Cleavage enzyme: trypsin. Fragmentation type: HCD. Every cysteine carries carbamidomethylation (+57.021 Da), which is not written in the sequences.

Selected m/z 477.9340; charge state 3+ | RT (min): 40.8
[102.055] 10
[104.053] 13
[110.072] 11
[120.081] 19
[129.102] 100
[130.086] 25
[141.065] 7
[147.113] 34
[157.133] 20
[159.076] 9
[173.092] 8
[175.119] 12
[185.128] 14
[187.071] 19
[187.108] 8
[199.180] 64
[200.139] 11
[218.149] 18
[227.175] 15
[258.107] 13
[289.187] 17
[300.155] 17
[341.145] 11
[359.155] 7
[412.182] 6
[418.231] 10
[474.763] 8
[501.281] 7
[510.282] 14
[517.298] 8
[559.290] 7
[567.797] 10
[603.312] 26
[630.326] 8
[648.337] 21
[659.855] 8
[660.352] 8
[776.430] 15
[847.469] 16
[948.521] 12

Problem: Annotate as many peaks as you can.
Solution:
y_1: 147.113
y_2: 218.149
y_3: 289.187
y_4: 418.231
y_5: 517.298
y_6: 648.337
y_7: 776.430
y_8: 847.469
y_9: 948.521
y_9^2: 474.763
y_10^2: 510.282
y_11^2: 567.797
y_12^2: 603.312
y_13^2: 659.855
b_2: 227.175
y_1-H2O: 129.102
y_1-NH3: 130.086
y_2-H2O: 200.139
y_6-H2O: 630.326
a_2: 199.180
internal LA-CO: 157.133
internal AD-CO: 159.076
internal AT: 173.092
internal LA: 185.128
internal AD: 187.071
internal ADA: 258.107
internal LAD: 300.155
internal ADAT: 359.155
Imm-E: 102.055
Imm-M: 104.053
y_13^2 13C: 660.352

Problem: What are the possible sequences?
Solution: ILADATAKMVEAAK 99%

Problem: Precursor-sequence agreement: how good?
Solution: A theoretical m/z of 477.9340 puts the error at -0.1 ppm.

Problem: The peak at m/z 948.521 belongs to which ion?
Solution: m/z 948.521 is assigned as y_9, that is, the last 9 residues (TAKMVEAAK), charge 1+.

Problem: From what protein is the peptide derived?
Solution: Talin-1 (TLN1, Q9Y490), residues 862 to 875.

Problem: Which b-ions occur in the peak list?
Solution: b2.